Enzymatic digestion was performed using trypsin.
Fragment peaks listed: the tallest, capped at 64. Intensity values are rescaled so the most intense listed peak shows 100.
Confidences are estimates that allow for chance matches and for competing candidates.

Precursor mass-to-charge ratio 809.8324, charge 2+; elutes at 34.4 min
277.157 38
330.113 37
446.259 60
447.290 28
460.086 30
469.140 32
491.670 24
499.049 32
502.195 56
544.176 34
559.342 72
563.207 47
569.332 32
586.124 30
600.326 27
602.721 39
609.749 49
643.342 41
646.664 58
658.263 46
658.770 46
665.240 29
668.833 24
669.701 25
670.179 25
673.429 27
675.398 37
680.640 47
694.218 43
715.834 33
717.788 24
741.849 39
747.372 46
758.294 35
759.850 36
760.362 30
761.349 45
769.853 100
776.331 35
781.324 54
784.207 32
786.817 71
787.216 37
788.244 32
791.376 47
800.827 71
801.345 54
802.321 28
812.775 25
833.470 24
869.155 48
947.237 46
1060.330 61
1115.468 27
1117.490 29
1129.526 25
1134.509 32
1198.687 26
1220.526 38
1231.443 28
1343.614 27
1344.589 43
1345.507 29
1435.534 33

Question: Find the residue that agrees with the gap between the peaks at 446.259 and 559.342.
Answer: A residue mass of 113.084, that of leucine or isoleucine (L/I), matches the observed gap of 113.083.

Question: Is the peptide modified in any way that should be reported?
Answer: Yep: phosphorylation on Y4, phosphorylation on Y5 and carbamidomethylation on C6.

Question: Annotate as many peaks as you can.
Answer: 446.259 y4 | 544.176 b4 | 559.342 y5 | 781.324 y11^2 | 787.216 b5 | 800.827 prec-H2O^2 | 947.237 b6 | 1060.330 b7

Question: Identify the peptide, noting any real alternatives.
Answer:
#1 GKDY[Phospho]Y[Phospho]C[Carbamidomethyl]ILGIEK (99%)

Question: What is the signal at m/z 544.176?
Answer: m/z: 544.176 | Ion: b4 | Description: the first 4 residues (GKDY), charge 1+

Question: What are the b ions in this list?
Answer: b4, b5, b6 and b7.